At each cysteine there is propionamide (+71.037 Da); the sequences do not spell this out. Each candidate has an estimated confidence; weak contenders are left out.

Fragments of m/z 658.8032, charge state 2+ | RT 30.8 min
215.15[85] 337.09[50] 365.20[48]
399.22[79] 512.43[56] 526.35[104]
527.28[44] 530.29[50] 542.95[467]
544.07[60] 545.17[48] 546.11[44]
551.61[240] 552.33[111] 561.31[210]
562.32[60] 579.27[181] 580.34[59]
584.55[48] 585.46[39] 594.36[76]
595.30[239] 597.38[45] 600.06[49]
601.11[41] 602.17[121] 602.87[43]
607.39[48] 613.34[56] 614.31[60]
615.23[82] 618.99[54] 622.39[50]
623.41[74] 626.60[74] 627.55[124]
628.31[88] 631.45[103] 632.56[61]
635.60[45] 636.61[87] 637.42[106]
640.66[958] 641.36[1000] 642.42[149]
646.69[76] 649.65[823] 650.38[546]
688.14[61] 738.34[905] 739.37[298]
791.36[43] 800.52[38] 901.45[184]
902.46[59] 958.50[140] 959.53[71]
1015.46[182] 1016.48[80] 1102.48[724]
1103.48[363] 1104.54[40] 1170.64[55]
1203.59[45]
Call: LTSGGYPDSYEK 0.99
PTMs: none
Formula: C58H85N13O22
Monoisotopic mass: 1315.5932 Da
Precursor error: -1.0 ppm
Explained intensity: 61%
Source protein: Phosphoribosylamine--glycine ligase (purD, Q18CW4)
Taxon: Clostridioides difficile
Measured neutral mass: 1315.592 Da
Order not fixed by the main ion series: S9-E11
Assignments:
215.15[85] [b(2)] 337.09[50] [unknown] 365.20[48] [unknown]
399.22[79] [b(5)-NH3] 512.43[56] [unknown] 526.35[104] [y(4)]
527.28[44] [y(4) 13C] 530.29[50] [unknown] 542.95[467] [y(10)-H2O(2+)]
544.07[60] [unknown] 545.17[48] [unknown] 546.11[44] [unknown]
551.61[240] [unknown] 552.33[111] [unknown] 561.31[210] [b(6)-H2O]
562.32[60] [unknown] 579.27[181] [b(6)] 580.34[59] [b(6) 13C]
584.55[48] [unknown] 585.46[39] [unknown] 594.36[76] [unknown]
595.30[239] [unknown] 597.38[45] [unknown] 600.06[49] [unknown]
601.11[41] [unknown] 602.17[121] [y(11)(2+)] 602.87[43] [unknown]
607.39[48] [unknown] 613.34[56] [unknown] 614.31[60] [unknown]
615.23[82] [unknown] 618.99[54] [unknown] 622.39[50] [unknown]
623.41[74] [unknown] 626.60[74] [unknown] 627.55[124] [unknown]
628.31[88] [unknown] 631.45[103] [unknown] 632.56[61] [unknown]
635.60[45] [unknown] 636.61[87] [unknown] 637.42[106] [unknown]
640.66[958] [unknown] 641.36[1000] [y(5)] 642.42[149] [y(5) 13C]
646.69[76] [unknown] 649.65[823] [prec-H2O(2+)] 650.38[546] [unknown]
688.14[61] [unknown] 738.34[905] [y(6)] 739.37[298] [y(6) 13C]
791.36[43] [b(8)] 800.52[38] [unknown] 901.45[184] [y(7)]
902.46[59] [y(7) 13C] 958.50[140] [y(8)] 959.53[71] [y(8) 13C]
1015.46[182] [y(9)] 1016.48[80] [y(9) 13C] 1102.48[724] [y(10)]
1103.48[363] [y(10) 13C] 1104.54[40] [unknown] 1170.64[55] [b(11)]
1203.59[45] [y(11)]

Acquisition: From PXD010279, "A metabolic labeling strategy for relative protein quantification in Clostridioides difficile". Organism: Clostridioides difficile 630. The sample: strain: 630Δerm; material: cells; extract: cytosolic protein fraction; medium: brain heart infusion (BHI) complex medium; time: late exponential phase; internal standard: 15N-labelled cells grown on 15N-CDCM. Digestion protease: trypsin. Spectra were acquired by CID fragmentation; the instrument was LTQ Orbitrap Velos. Fragment masses are of low resolution, good to about 0.5 m/z.